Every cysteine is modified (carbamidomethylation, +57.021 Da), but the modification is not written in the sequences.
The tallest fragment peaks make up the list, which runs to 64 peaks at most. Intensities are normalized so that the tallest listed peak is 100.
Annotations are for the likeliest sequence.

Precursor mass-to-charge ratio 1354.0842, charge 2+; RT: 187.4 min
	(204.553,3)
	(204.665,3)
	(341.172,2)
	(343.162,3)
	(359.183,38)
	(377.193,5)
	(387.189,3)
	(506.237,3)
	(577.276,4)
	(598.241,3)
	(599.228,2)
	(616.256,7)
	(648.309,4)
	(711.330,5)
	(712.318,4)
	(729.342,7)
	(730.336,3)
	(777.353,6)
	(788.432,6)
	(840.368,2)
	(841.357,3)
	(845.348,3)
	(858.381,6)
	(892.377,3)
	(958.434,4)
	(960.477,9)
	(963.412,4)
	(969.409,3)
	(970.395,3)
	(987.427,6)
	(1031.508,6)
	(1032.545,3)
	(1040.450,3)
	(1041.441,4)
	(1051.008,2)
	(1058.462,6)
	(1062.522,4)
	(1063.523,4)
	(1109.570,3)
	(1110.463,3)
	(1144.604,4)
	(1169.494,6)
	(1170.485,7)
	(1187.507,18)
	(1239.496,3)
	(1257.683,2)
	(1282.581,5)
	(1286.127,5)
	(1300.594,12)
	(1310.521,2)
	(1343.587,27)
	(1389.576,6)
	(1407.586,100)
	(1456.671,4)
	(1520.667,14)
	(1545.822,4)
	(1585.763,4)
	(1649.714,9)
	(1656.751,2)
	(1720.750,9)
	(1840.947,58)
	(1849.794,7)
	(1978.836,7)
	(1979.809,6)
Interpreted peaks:
m/z 343.162: b3
m/z 359.183: y2-H2O
m/z 377.193: y2
m/z 387.189: internal-DLGT
m/z 506.237: y3
m/z 577.276: y4
m/z 598.241: b6-H2O
m/z 599.228: b6-NH3
m/z 616.256: b6
m/z 648.309: y5
m/z 711.330: b7-H2O
m/z 712.318: b7-NH3
m/z 729.342: b7
m/z 777.353: y6
m/z 840.368: b8-H2O
m/z 841.357: b8-NH3
m/z 858.381: b8
m/z 892.377: y7
m/z 963.412: y8
m/z 969.409: b9-H2O
m/z 970.395: b9-NH3
m/z 987.427: b9
m/z 1040.450: b10-H2O
m/z 1041.441: b10-NH3
m/z 1058.462: b10
m/z 1110.463: y9
m/z 1169.494: b11-H2O
m/z 1170.485: b11-NH3
m/z 1187.507: b11
m/z 1239.496: y10
m/z 1282.581: b12-H2O
m/z 1300.594: b12
m/z 1310.521: y11
m/z 1343.587: y12-CH4SO
m/z 1389.576: y12-H2O
m/z 1407.586: y12
m/z 1456.671: y13-CH4SO
m/z 1520.667: y13
m/z 1649.714: y14
m/z 1656.751: y15-CH4SO
m/z 1720.750: y15
m/z 1849.794: y16
m/z 1978.836: y17
Best candidate: NDLGTDIEEAEIPAEM[Oxidation]ADEAAEW[Oxidation]R (prob. 75%) or other (prob. 25%)
Neutral mass: 2706.154 Da

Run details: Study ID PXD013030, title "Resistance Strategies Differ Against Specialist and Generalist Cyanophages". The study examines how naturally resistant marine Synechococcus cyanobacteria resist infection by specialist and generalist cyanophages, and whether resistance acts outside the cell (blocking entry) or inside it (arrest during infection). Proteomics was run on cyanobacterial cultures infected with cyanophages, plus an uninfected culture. Proteins extracted in 2% SDC with sonication, reduced, alkylated and digested twice with trypsin, desalted on C18 tips; label-free reverse-phase nanoLC (180 min gradient) on a Q Exactive Plus, positive mode, top-10 HCD. Recorded for this sample: organism: Synechococcus; treatment: cyanophage infection. Digestion enzyme: trypsin. Dissociation method: HCD.